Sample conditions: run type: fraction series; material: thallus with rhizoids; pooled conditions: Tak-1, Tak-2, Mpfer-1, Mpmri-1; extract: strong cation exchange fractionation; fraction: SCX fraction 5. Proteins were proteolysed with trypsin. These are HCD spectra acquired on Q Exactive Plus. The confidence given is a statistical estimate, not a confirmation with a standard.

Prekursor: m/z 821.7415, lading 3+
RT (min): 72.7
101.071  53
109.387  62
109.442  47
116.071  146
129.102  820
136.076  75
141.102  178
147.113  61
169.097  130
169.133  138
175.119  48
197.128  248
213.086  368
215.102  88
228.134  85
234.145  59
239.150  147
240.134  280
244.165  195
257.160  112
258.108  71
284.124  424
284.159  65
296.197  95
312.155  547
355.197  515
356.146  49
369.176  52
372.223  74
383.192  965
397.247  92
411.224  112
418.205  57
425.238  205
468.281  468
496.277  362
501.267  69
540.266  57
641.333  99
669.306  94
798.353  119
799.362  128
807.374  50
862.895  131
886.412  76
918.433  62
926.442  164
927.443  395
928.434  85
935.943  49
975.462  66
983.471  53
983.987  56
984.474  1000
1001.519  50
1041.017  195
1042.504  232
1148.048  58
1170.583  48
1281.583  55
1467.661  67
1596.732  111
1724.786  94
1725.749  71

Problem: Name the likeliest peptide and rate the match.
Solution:
1) APDVIPVVDEEEKPEESVEQKP (prob. 0.99)

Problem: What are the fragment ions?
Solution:
101.07: immonium Q
116.07: y_1
141.10: a_2
169.10: b_2
169.13: PV-CO internal
197.13: PV internal
213.09: PD internal
215.10: DV internal
244.17: y_2
257.16: QK internal
258.11: EQ internal
284.12: b_3
296.20: PVV internal
312.16: PDV internal
355.20: y_3-NH3
356.15: PEE internal
372.22: y_3
383.19: b_4
411.22: PVVD internal
425.24: PDVI internal
468.28: a_5
496.28: b_5
501.27: y_4
540.27: PVVDE internal
669.31: PVVDEE internal
886.41: y_15^2+
927.44: y_8-H2O
935.94: y_16^2+
975.46: y_17-H2O^2+
984.47: y_17^2+
1041.02: y_18^2+
1042.50: y_9

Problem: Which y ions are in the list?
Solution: y1, y2, y3, y4, y9, y15, y16, y17 and y18.

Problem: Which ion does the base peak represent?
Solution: Ion y_17^2+ is the peak at m/z 984.474: the last 17 residues (PVVDEEEKPEESVEQKP), charge 2+.